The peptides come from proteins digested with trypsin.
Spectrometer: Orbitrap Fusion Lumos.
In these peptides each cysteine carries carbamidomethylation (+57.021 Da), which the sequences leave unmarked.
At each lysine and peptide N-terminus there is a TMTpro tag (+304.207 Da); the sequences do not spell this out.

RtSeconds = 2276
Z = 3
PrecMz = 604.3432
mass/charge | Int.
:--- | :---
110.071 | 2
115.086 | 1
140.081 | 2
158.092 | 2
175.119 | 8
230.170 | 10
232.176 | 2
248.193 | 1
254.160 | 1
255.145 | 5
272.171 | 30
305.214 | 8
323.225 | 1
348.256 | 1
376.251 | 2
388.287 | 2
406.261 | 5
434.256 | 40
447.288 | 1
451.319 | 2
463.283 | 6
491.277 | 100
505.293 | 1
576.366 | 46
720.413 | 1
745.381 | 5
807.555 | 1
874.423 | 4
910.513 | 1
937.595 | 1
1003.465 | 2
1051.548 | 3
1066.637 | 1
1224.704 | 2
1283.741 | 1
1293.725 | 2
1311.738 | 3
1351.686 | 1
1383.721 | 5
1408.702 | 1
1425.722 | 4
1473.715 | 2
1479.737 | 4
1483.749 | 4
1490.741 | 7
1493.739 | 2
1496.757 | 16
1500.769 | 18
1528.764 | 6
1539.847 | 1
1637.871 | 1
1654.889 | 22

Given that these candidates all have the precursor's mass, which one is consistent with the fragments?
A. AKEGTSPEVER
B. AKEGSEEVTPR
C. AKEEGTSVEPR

C; AKEEGTSVEPR.

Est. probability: 99%
Peak annotations:
272.171,y2
175.119,y1
305.214,intact tag
255.145,y2-NH3
745.381,y7
874.423,y8
1311.738,b7
1293.725,b7-H2O
1003.465,y9
158.092,y1-NH3
376.251,b1
1224.704,b6
937.595,b3
1539.847,b9
1066.637,b4
254.160,y2-H2O
1283.741,a7
348.256,a1